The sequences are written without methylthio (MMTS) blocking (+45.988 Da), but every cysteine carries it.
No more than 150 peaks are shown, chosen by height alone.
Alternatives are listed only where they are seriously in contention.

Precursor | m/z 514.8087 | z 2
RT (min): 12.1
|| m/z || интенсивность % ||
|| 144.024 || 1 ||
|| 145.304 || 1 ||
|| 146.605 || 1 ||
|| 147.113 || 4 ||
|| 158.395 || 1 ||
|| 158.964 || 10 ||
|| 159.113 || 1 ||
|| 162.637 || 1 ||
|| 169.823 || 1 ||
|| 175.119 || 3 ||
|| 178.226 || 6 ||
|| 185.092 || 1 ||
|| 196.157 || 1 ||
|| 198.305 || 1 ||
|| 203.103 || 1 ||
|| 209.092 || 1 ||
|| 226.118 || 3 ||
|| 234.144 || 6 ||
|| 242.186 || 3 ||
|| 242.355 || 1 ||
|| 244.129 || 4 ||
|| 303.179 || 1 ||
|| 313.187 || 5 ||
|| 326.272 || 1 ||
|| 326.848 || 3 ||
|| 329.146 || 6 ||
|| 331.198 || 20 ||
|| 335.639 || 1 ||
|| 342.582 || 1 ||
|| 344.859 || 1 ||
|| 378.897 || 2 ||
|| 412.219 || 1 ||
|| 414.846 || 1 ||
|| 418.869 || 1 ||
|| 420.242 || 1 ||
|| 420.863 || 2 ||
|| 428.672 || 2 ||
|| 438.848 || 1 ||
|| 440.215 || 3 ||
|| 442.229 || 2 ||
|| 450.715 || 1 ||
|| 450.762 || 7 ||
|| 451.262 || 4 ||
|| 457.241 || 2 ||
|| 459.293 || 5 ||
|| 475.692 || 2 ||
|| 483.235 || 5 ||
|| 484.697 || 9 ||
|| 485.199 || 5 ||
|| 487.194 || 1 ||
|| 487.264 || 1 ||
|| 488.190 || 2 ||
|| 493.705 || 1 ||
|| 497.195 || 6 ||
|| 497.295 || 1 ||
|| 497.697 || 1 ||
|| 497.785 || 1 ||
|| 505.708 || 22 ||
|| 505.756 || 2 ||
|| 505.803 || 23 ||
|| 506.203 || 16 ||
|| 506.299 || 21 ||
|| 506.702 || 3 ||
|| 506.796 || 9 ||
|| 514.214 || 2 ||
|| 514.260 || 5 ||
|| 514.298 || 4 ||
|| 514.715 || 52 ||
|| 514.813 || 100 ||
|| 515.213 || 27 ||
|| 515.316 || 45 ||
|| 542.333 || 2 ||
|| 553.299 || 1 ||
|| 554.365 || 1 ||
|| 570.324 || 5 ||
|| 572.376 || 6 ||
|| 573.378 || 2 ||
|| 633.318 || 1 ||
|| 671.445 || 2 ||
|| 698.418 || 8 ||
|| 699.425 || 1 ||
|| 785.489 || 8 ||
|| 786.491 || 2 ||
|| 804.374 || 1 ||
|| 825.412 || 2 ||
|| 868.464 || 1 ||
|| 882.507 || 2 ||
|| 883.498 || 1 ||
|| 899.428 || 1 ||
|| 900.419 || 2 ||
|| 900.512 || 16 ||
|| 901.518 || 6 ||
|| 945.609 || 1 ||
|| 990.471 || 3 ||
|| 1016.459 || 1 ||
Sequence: KDNVLKPSK
Confidence: 99%
Other candidates: none in contention
Modified residues: none
Monoisotopic mass: 1027.6026 Da
Precursor error: +0.2 ppm
Intensity explained: 28%
Bond coverage: 8 of 8
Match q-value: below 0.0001
Source protein: E3 ubiquitin-protein ligase RBBP6 (Rbbp6, P97868)
Location: 1032-1040
Protein's organism: Mus musculus
Order not fixed by the main ion series: none
Annotated peaks: 147.113 -> y1, 234.144 -> y2, 331.198 -> y3, 459.293 -> y4, 572.376 -> y5, 671.445 -> y6, 785.489 -> y7, 900.512 -> y8, 450.762 -> y8++, 244.129 -> b2, 457.241 -> b4, 570.324 -> b5, 698.418 -> b6, 882.507 -> b8, 313.187 -> y3-H2O, 554.365 -> y5-H2O, 226.118 -> b2-H2O, 440.215 -> b4-NH3, 553.299 -> b5-NH3, 542.333 -> a5, 505.803 -> precursor-H2O++, 185.092 -> PS internal, 242.186 -> LK internal, 329.146 -> DNV internal, 442.229 -> DNVL internal, 451.262 -> y8++ iso1, 573.378 -> y5 iso1, 699.425 -> b6 iso1, 786.491 -> y7 iso1, 901.518 -> y8 iso1

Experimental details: The sample was prepared from Mus musculus. enzyme=trypsin. Fragmentation mode: HCD.